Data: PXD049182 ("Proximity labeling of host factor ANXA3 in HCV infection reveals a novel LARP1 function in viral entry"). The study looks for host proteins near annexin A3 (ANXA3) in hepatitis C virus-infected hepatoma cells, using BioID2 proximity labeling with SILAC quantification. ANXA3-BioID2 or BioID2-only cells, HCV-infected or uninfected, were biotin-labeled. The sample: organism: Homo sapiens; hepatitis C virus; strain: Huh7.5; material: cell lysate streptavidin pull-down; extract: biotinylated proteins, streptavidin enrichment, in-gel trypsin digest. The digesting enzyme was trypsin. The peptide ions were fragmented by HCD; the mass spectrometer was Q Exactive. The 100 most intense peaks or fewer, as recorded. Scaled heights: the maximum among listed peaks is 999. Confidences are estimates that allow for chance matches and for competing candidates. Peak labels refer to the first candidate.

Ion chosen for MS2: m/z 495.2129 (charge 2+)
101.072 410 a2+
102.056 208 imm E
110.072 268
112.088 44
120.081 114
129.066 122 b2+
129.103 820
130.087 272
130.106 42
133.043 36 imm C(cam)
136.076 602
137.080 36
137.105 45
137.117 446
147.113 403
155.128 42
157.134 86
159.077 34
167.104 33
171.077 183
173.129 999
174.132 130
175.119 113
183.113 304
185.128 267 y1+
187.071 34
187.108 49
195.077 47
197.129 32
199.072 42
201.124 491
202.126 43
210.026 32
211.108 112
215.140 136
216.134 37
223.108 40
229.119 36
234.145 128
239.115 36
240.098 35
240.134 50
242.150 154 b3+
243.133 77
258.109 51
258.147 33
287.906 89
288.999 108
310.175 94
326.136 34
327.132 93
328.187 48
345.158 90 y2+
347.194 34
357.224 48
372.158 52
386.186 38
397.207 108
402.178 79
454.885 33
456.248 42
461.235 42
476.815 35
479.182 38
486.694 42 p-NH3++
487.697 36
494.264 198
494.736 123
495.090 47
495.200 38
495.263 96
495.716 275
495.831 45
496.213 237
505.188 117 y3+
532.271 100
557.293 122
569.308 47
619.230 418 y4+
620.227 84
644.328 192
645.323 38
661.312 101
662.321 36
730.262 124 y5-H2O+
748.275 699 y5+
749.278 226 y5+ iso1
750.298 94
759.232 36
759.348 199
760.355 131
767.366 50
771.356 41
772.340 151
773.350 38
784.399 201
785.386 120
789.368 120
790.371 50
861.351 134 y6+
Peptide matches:
- GAIENC(cam)C(cam)R(+10): secure, 99%
Modifications: carbamidomethylation on C6, carbamidomethylation on C7 and a heavy SILAC label on R8 | Elemental formula: C30[13C]6H62N10[15N]4O14S2 | Precursor error: +1.9 ppm | Matched intensity: 22% | Bonds covered: 6 of 7 | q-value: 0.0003 | Protein match: Insulin-like growth factor 2 mRNA-binding protein 1 (IGF2BP1, Q9NZI8) | Order taken from the database: G1-A2